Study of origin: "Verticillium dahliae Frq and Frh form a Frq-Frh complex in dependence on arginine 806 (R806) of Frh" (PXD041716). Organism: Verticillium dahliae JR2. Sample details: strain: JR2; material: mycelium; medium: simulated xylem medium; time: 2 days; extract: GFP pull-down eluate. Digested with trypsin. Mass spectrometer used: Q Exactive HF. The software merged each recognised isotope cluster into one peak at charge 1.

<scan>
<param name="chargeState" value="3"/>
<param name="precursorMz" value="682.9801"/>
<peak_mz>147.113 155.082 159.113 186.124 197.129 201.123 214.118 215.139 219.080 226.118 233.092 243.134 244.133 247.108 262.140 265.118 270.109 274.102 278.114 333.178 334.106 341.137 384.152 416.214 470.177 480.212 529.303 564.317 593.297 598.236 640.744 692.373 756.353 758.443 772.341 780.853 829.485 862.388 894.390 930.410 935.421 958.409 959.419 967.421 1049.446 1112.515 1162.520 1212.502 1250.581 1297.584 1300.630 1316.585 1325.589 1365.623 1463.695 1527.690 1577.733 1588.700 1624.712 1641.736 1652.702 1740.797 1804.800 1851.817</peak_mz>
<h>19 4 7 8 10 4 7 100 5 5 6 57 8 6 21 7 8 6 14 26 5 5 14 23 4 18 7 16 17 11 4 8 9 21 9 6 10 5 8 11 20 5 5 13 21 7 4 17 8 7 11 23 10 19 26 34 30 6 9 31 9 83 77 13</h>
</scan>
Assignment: LEYNYNSH[Carbamidomethyl]NVYIM[Oxidation]ADK (70%)
Peak annotations: 147.113 (y1), 186.124 (int NV-CO), 214.118 (int NV), 215.139 (a2), 219.080 (int M[Oxidation]A), 243.134 (b2), 244.133 (y2-H2O), 262.140 (y2), 278.114 (int YN), 333.178 (y3), 334.106 (int M[Oxidation]AD), 416.214 (y4-CH4SO), 480.212 (y4), 593.297 (y5), 756.353 (y6), 894.390 (y14-NH3²⁺), 935.421 (y15-CH4SO²⁺), 958.409 (y15-H2O²⁺), 967.421 (y15²⁺), 1250.581 (y10), 1300.630 (y11-CH4SO), 1463.695 (y12-CH4SO), 1527.690 (y12), 1577.733 (y13-CH4SO), 1624.712 (y13-NH3), 1641.736 (y13), 1740.797 (y14-CH4SO), 1804.800 (y14)